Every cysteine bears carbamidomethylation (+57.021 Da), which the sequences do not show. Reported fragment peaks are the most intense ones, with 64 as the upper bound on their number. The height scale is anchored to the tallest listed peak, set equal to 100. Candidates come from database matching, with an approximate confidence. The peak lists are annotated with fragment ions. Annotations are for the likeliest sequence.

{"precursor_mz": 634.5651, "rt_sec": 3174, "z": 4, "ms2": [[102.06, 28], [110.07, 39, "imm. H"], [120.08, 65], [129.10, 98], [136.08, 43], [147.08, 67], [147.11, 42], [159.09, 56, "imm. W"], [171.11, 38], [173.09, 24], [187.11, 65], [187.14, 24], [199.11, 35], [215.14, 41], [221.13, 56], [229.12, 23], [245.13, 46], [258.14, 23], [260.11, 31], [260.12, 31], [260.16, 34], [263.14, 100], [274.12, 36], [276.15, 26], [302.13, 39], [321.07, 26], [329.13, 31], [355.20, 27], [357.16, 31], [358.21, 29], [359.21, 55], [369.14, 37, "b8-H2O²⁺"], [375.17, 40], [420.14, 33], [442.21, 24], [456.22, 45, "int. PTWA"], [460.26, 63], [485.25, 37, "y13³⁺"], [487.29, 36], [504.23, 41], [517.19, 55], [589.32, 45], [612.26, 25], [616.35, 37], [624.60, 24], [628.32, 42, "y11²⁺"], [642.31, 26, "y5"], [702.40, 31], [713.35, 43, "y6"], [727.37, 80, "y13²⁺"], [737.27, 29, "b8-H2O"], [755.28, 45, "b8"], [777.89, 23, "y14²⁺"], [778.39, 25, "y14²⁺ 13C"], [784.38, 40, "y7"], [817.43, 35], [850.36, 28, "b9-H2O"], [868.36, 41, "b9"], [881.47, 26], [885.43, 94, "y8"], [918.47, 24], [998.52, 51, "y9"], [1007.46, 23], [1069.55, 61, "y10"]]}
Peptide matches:
- GGHNCGATLLTPTWAITAAHCVAR (probable, 90%)
PTMs: only the fixed ones
Calculated monoisotopic mass: 2534.2271 Da
Share of listed intensity explained: 32%
Backbone bonds with an ion: 11 of 23
Residues the ladder does not order: G1-T8, P12-T13, H20-R24

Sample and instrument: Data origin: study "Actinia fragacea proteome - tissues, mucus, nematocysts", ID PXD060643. Organism of origin: Actinia fragacea. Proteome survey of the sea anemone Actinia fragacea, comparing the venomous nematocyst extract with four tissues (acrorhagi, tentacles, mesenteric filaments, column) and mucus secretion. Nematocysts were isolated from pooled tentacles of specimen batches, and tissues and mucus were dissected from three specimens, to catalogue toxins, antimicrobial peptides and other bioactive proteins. Sample conditions: extract: SDT buffer protein extract, trypsin digest. The proteins were cleaved with trypsin. The instrument was Q Exactive HF.